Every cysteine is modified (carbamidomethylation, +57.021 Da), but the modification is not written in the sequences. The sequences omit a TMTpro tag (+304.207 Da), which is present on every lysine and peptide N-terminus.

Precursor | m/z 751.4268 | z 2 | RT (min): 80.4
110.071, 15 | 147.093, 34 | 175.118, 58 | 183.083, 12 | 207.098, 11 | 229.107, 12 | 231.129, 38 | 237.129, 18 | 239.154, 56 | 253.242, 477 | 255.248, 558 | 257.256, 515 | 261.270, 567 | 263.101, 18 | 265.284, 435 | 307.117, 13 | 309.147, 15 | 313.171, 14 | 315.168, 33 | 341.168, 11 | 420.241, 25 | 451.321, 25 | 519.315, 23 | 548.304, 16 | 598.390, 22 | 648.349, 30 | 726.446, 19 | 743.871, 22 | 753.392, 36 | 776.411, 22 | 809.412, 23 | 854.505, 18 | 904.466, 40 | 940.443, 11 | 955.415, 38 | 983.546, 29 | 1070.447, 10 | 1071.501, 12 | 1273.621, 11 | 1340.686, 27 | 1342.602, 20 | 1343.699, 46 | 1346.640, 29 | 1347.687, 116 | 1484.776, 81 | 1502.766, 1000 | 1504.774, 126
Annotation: 451.321 y1, 598.390 y2, 726.446 y3, 854.505 y4, 983.546 y5, 420.241 b1, 519.315 b2, 648.349 b3, 776.411 b4, 904.466 b5
Match: DVEQQFK
Conf.: 90%
Modifications: only the fixed ones; Error: -2.9 ppm; Explained intensity: 5%; Backbone bonds with an ion: 6 of 6; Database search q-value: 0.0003; Neutral mass: 1500.839 Da; Order not fixed by the main ion series: none

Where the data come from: The sample was obtained from Cricetulus griseus. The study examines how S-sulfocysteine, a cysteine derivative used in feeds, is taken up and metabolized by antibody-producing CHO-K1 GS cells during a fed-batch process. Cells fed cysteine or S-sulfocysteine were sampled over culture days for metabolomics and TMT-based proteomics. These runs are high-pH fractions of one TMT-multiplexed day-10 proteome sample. Sample details: run type: fraction series; strain: CHO-K1 GS; material: cells; extract: tryptic peptides, high pH reversed-phase fraction; fraction: fraction 2. Proteins were digested with trypsin. Data were collected on timsTOF Pro.